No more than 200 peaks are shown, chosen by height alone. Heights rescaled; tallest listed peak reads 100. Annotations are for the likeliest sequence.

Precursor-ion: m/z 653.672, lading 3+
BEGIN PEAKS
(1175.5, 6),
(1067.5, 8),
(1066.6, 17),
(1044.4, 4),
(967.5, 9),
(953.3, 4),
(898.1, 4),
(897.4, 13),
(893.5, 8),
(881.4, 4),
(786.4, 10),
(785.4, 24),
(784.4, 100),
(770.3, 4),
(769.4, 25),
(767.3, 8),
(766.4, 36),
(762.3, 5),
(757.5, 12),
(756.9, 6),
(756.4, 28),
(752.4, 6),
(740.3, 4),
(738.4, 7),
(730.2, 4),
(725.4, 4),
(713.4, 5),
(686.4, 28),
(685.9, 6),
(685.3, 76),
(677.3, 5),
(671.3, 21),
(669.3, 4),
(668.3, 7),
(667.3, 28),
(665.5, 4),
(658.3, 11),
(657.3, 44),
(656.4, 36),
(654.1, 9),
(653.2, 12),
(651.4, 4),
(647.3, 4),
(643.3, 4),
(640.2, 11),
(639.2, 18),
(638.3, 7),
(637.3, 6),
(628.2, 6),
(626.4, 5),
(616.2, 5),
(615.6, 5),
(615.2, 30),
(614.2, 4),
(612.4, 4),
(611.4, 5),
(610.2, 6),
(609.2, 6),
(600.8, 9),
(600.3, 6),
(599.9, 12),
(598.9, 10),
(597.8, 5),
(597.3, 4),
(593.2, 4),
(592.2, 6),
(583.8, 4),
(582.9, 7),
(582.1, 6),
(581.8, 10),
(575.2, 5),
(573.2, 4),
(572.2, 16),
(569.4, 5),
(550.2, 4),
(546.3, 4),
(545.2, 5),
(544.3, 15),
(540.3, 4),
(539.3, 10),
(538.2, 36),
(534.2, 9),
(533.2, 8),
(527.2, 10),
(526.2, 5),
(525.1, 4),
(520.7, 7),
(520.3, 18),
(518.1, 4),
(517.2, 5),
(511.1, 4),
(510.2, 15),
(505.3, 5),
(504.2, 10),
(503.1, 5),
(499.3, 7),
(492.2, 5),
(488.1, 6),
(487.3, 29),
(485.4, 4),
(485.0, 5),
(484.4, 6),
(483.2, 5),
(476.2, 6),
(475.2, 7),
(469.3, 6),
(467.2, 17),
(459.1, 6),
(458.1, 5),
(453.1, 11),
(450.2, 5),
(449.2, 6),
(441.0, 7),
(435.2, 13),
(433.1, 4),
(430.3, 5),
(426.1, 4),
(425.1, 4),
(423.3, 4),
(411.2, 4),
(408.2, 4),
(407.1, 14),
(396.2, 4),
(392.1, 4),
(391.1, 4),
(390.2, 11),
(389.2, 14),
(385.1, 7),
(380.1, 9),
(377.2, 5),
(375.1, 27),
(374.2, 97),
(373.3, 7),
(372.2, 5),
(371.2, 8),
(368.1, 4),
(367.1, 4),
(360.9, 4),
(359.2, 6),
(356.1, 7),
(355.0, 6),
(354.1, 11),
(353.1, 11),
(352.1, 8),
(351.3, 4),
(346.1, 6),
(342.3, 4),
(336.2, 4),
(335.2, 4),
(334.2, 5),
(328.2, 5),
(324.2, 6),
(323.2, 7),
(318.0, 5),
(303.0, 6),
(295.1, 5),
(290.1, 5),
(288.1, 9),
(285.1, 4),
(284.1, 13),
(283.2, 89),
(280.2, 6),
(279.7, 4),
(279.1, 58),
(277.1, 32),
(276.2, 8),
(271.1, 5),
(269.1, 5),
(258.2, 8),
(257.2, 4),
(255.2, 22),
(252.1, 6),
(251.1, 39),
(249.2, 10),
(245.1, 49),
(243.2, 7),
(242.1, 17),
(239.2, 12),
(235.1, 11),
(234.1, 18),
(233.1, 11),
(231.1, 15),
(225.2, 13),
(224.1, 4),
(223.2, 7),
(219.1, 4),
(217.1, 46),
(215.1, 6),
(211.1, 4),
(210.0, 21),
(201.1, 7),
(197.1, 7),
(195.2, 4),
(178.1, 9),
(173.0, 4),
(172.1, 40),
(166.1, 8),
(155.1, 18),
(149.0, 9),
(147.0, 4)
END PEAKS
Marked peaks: y2 +FL (279.1) | y3 +Q (407.1) | y4 +L (520.3) | y7 +PFE (893.5) | y10 +PGQ (1175.5) | b2 +LH (251.1) | b3 +T (352.1) | b4 +D (467.2) | b5 +A (538.2) | b6 +F (685.3) | b7 +V (784.4) | b8 +P (881.4) | b10 +GQ (1066.6) | y3-18 (389.2) | b2-18 (233.1) | b6-18 (667.3) | b7-18 (766.4) | a2 (223.2) | a5 (510.2) | a6 (657.3) | a7 (756.4) | b4^2+ or b2-17 (234.1) | y3 isotope (408.2) | b5 isotope (539.3) | b6-18 isotope (668.3) | b7-18 isotope (767.3) | b7 isotope (785.4) | b10 isotope (1067.5)
Possible identities: {"LHTDAFVPGQPFELQFL": 0.99}
Chemical formula: C94H135N21O25 | Theoretical neutral mass: 1957.9938 Da | Share of listed intensity explained: 29% | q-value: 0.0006 | Cleavage: one end was not made by the enzyme | Order taken from the database: L1-H2, G9-Q10, P11-E13, F16-L17

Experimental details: Proteins were cut into peptides with trypsin. Acquired with HCD fragmentation. Fragment masses are of low resolution, good to about 0.5 m/z.